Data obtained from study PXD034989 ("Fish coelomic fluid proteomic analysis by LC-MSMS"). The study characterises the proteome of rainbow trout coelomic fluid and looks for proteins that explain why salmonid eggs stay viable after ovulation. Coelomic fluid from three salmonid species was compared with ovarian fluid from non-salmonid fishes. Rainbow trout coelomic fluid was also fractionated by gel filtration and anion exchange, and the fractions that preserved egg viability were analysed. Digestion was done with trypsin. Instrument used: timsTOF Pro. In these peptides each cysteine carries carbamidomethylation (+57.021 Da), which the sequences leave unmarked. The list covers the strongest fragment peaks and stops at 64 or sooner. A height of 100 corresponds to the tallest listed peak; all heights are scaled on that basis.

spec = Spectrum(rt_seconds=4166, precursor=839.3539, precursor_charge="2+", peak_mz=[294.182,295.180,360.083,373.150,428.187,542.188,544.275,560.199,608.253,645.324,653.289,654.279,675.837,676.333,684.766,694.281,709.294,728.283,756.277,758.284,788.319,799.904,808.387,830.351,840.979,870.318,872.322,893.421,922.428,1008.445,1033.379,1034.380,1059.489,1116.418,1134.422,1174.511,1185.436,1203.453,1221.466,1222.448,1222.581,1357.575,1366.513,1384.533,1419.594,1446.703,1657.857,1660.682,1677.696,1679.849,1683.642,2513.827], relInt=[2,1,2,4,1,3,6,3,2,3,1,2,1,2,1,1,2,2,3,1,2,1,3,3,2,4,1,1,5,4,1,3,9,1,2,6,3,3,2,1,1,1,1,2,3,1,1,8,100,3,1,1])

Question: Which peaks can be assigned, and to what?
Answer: 294.182 y2 | 544.275 y4 | 645.324 y5 | 808.387 y6 | 922.428 y7 | 1059.489 y8 | 1174.511 y9 | 653.289 y10++ | 1419.594 y11 | 373.150 b3 | 756.277 b6 | 870.318 b7 | 1033.379 b8 | 1134.422 b9 | 1221.466 b10 | 1384.533 b11 | 1116.418 b9-H2O | 1203.453 b10-H2O | 1366.513 b11-H2O | 728.283 a6 | 830.351 precursor-H2O++ | 1677.696 precursor

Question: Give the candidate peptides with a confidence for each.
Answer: [Gln->pyro-Glu]-QFNMDHNYTSYFK (secure, 99%)

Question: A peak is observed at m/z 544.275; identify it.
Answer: At m/z 544.275: y4, corresponding to the last 4 residues (SYFK), charge 1+.

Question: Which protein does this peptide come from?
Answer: Cystatin fetuin-A-type domain-containing protein (A0A8L0DVF1, Oncorhynchus mykiss), residues 168 to 180 (other genes whose proteins hold it: 2).

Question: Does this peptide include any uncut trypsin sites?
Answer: Count: 0.

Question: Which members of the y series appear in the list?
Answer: y2, y4, y5, y6, y7, y8, y9, y10 and y11.